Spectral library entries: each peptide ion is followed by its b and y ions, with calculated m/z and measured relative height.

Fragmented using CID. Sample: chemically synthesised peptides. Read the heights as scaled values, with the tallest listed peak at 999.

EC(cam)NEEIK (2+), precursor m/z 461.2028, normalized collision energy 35
147.113 497 y1
260.197 558 y2
290.081 71 b2
316.666 25 y5^2+
389.239 999 y3
396.681 43 y6^2+
404.123 135 b3
518.282 292 y4
533.166 66 b4
632.325 448 y5
662.209 140 b5
775.293 48 b6
792.356 25 y6

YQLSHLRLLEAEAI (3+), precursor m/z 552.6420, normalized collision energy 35
203.139 39 y2
292.129 5 b2
315.156 1 b5^2+
332.182 4 y3
403.219 9 y4
405.213 4 b3
449.748 3 b7^2+
492.245 2 b4
506.290 11 b8^2+
514.311 10 y9^2+
532.261 14 y5
562.832 22 b9^2+
626.356 2 y11^2+
627.354 33 b10^2+
629.304 2 b5
645.345 5 y6
662.872 30 b11^2+
682.898 12 y12^2+
727.394 375 b12^2+
742.388 1 b6
758.429 5 y7
762.912 999 b13^2+
898.489 1 b7
914.531 1 y8
1011.573 1 b8
1124.657 1 b9
1164.674 1 y10

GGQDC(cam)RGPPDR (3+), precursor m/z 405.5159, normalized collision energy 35
115.050 9 b2
175.119 77 y1
194.103 8 y3^2+
242.629 128 y4^2+
243.109 128 b3
271.140 42 y5^2+
290.146 41 y2
337.637 27 b6^2+
349.191 115 y6^2+
358.136 438 b4
366.148 44 b7^2+
387.199 755 y3
414.674 58 b8^2+
429.206 596 y7^2+
484.251 108 y4
486.719 999 y8^2+
518.166 38 b5
520.714 74 b10^2+
541.273 66 y5
550.749 419 y9^2+
579.259 8 y10^2+
674.267 19 b6
697.374 4 y6
731.289 32 b7

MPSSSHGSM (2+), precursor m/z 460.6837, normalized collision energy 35
150.058 52 y1
216.089 2 y4^2+
229.101 71 b2
237.090 66 y2
294.112 47 y3
314.131 28 b6^2+
316.133 57 b3
342.642 25 b7^2+
346.637 60 y7^2+
386.158 333 b8^2+
395.163 999 y8^2+
403.165 24 b4
431.171 29 y4
490.197 6 b5
518.203 52 y5
605.235 81 y6
627.255 155 b6
684.277 67 b7
692.267 265 y7
771.309 121 b8
789.320 513 y8

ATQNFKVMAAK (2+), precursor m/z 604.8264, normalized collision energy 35
173.092 16 b2
218.150 85 y2
260.152 40 y5^2+
289.187 170 y3
301.151 97 b3
324.199 10 y6^2+
395.216 42 b7^2+
415.194 96 b4
420.228 270 y4
454.755 87 y8^2+
496.255 126 b9^2+
518.784 999 y9^2+
519.296 999 y5
531.774 176 b10^2+
562.262 396 b5
569.308 838 y10^2+
647.391 379 y6
690.357 76 b6
789.425 190 b7
794.459 328 y7
908.502 437 y8
920.466 142 b8
991.503 184 b9
1036.561 200 y9
1062.540 352 b10
1137.609 3 y10

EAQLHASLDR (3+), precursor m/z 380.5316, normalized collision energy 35
175.119 4 y1
201.087 2 b2
202.119 13 y3^2+
245.635 8 y4^2+
281.153 25 y5^2+
290.146 31 y2
290.148 31 b5^2+
325.666 1 b6^2+
329.146 3 b3
349.683 350 y6^2+
369.182 999 b7^2+
403.230 82 y3
406.225 693 y7^2+
442.230 1 b4
470.254 69 y8^2+
483.238 1 b9^2+
490.262 19 y4
561.299 26 y5
579.289 1 b5

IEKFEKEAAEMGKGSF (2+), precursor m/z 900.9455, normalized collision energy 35
253.118 1 y2
310.140 5 y3
371.229 39 b3
438.235 88 y4
449.210 4 y9^2+
488.261 1 b8^2+
495.256 223 y5
518.297 148 b4
577.779 6 y11^2+
588.301 40 b10^2+
626.297 368 y6
642.300 5 y12^2+
647.340 239 b5
653.821 111 b11^2+
682.332 70 b12^2+
715.835 61 y13^2+
746.379 548 b13^2+
755.339 194 y7
774.890 550 b14^2+
775.435 550 b6
779.882 999 y14^2+
818.406 831 b15^2+
826.376 292 y8
844.403 151 y15^2+
904.477 13 b7
975.515 247 b8
1026.456 282 y10
1046.552 291 b9
1154.551 281 y11
1175.594 514 b10
1283.594 212 y12
1306.635 354 b11
1363.656 160 b12
1430.662 260 y13
1491.751 23 b13
1558.757 34 y14
1687.800 2 y15

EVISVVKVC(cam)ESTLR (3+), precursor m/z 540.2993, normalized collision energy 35
175.119 9 y1
195.129 1 y3^2+
229.118 93 b2
238.645 9 y4^2+
288.203 20 y2
303.166 8 y5^2+
342.202 41 b3
378.237 2 b7^2+
383.182 122 y6^2+
389.251 24 y3
427.771 13 b8^2+
429.234 20 b4
432.716 38 y7^2+
476.283 94 y4
496.763 489 y8^2+
507.786 11 b9^2+
528.303 124 b5
546.298 494 y9^2+
572.308 13 b10^2+
595.832 403 y10^2+
605.325 107 y5
615.824 6 b11^2+
627.371 10 b6
639.348 999 y11^2+
666.347 2 b12^2+
695.890 833 y12^2+
745.424 16 y13^2+
755.466 3 b7
765.356 175 y6
854.535 3 b8
864.424 173 y7
992.519 1 y8
1014.565 1 b9
1230.640 1 b11

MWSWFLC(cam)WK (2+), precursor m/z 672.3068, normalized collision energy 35
318.127 354 b2
333.192 62 y2
377.191 5 y5^2+
405.159 105 b3
470.231 40 y6^2+
493.223 203 y3
591.238 132 b4
606.307 288 y4
738.307 42 b5
753.375 280 y5
851.391 80 b6
939.455 163 y6
1011.422 54 b7
1026.487 999 y7
1197.501 93 b8
1212.566 83 y8

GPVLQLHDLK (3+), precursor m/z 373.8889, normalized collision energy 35
147.113 186 y1
155.081 188 b2
188.116 4 y3^2+
254.150 113 b3
256.645 13 y4^2+
260.197 526 y2
313.187 32 y5^2+
367.234 18 b4
373.221 1 b7^2+
375.224 1 y3
377.216 13 y6^2+
430.735 437 b8^2+
433.758 536 y7^2+
483.293 999 y8^2+
487.277 85 b9^2+
495.293 42 b5
512.283 40 y4
531.819 90 y9^2+
608.377 48 b6
625.367 53 y5
745.436 2 b7
753.425 34 y6
860.462 1 b8
866.509 1 y7

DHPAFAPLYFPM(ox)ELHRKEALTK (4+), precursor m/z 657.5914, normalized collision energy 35
211.095 10 b4^2+
248.160 8 y2
253.093 170 b2
281.166 4 y5^2+
282.512 6 y7^3+
320.148 3 b6^2+
328.198 7 y8^3+
345.213 19 y6^2+
350.146 4 b3
361.245 9 y3
365.893 9 y9^3+
368.674 125 b7^2+
408.907 10 y10^3+
421.183 17 b4
423.264 20 y7^2+
425.216 54 b8^2+
432.282 19 y4
490.270 205 y12^3+
506.748 115 b9^2+
539.292 127 y13^3+
548.335 13 y9^2+
561.324 61 y5
568.251 69 b5
580.282 116 b10^2+
593.647 192 y14^3+
594.948 179 b15^3+
631.341 176 y15^3+
639.289 565 b6
646.982 46 b16^3+
663.692 7 y16^3+
686.374 60 y11^2+
687.371 77 y17^3+
689.419 48 y6
689.680 48 b17^3+
732.695 95 b18^3+
734.901 999 y12^2+
736.341 248 b7
736.394 248 y18^3+
756.374 61 b19^3+
760.073 68 y19^3+
766.848 90 b13^2+
792.424 956 y20^3+
808.435 481 y13^2+
823.390 22 b14^2+
827.751 161 b21^3+
845.520 41 y7
849.425 236 b8
889.967 627 y14^2+
946.509 112 y15^2+
982.579 13 y8
995.035 323 y16^2+
1012.489 104 b9
1030.553 43 y17^2+
1095.663 8 y9
1098.538 3 b18^2+
1104.088 95 y18^2+
1139.606 25 y19^2+
1159.557 25 b10
1371.741 1 y11